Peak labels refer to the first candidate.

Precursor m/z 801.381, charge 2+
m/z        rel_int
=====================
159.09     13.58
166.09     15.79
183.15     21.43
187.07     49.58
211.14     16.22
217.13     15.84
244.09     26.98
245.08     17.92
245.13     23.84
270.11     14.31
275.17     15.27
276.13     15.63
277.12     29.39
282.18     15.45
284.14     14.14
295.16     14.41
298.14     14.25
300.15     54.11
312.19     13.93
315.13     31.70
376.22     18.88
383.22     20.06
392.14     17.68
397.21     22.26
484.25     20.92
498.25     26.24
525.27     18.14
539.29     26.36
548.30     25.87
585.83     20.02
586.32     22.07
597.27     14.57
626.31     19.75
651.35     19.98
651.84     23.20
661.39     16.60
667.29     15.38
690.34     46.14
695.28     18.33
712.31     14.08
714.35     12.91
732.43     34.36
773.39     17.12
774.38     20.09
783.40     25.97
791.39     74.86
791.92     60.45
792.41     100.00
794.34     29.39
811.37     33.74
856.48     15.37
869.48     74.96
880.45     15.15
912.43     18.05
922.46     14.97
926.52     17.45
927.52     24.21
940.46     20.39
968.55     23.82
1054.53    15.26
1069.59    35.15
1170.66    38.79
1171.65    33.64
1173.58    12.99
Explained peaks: 166.09 is y1 +F | 690.34 is y6 | 791.39 is y7 +T | 1173.58 is y10 +PWV | 315.13 is b3 +AEN | 811.37 is b7 | 912.43 is b8 +T | 276.13 is y2-18 | 277.12 is y2-17 | 392.14 is y3-17 | 773.39 is y7-18 | 695.28 is b6-17 | 794.34 is b7-17 | 282.18 is internal-PIA | 300.15 is internal-IAD | 312.19 is internal-TPI | 397.21 is internal-PIAD | 525.27 is internal-PIADQ | 159.09 is immonium W
Peptide candidates:
1. AENNPWVTPIADQF 90%
Calculated monoisotopic mass: 1600.7522 Da; Matched intensity: 31%; Backbone bonds with an ion: 5 of 13; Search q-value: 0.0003

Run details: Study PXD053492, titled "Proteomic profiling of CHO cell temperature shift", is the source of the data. The sample is from Cricetulus griseus. Sample conditions: strain: CHO-K1 (monoclonal antibody producing); material: cells; medium: SFM-II; treatment: temperature shift to 31 °C. Proteolytic enzyme: trypsin. How were the spectra acquired? On Orbitrap Eclipse, using HCD.